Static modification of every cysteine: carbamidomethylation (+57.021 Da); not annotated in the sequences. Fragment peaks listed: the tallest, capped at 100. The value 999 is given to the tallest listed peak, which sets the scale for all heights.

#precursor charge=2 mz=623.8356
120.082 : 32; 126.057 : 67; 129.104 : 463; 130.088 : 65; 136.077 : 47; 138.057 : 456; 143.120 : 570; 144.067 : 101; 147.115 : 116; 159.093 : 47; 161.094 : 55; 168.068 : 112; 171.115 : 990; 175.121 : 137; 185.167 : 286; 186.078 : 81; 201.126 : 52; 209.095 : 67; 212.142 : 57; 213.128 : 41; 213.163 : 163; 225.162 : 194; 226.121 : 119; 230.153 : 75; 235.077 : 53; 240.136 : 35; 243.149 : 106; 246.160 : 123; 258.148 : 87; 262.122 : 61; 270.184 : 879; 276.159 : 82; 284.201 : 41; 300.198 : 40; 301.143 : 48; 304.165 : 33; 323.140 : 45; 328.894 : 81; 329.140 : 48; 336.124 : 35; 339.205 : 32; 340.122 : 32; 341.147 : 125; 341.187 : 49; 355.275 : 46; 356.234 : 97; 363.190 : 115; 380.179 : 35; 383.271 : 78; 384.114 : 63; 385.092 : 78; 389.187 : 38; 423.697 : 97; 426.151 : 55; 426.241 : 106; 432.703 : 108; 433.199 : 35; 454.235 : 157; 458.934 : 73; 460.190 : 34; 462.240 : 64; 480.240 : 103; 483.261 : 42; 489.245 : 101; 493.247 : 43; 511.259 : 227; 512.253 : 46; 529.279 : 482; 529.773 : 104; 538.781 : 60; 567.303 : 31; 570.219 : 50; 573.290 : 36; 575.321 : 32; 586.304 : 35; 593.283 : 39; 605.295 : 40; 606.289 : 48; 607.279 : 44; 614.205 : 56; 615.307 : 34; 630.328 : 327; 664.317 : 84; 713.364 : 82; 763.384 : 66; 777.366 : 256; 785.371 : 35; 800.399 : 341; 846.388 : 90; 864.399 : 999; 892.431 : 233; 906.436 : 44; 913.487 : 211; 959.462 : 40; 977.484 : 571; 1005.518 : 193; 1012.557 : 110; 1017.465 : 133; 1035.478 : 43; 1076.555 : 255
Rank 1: AVVLSM(+15.99)TPQER (confidence 99%)
Mods: oxidation on M6; Molecular formula: C52H91N15O18S; Monoisotopic mass: 1245.6387 Da; Precursor error: +14.4 ppm; Explained intensity: 59%; Cleavages seen: 8 of 10; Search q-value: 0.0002; Neutral mass: 1245.657 Da
Marked peaks: 175.121 is y1 | 304.165 is y2 | 529.279 is y4 | 630.328 is y5 | 777.366 is y6 | 389.187 is y6++ | 864.399 is y7 | 432.703 is y7++ | 977.484 is y8 | 489.245 is y8++ | 1076.555 is y9 | 538.781 is y9++ | 171.115 is b2 | 270.184 is b3 | 383.271 is b4 | 512.253 is y4-NH3 | 713.364 is y6-CH4SO | 380.179 is y6-H2O++ | 800.399 is y7-CH4SO | 846.388 is y7-H2O | 423.697 is y7-H2O++ | 913.487 is y8-CH4SO | 480.240 is y8-H2O++ | 1012.557 is y9-CH4SO | 529.773 is y9-H2O++ | 143.120 is a2 | 355.275 is a4 | 185.167 is int VL-CO | 201.126 is int LS | 213.163 is int VL | 226.121 is int PQ | 235.077 is int SM(+15.99) | 300.198 is int VLS | 336.124 is int SM(+15.99)T
Probably mixed in: NKIEVAMTDAR/2 at m/z 624.33, with 243.149 is b2 | 246.160 is y2 | 356.234 is b3 | 462.240 is y4 | 593.283 is y5 | 664.317 is y6 | 763.384 is y7 | 892.431 is y8 | 1005.518 is y9

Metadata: Experimental condition: material: bacterial cells; medium: meat simulation medium; time: exponential growth phase. The protease used was trypsin. Acquisition: HCD on Q Exactive HF-X.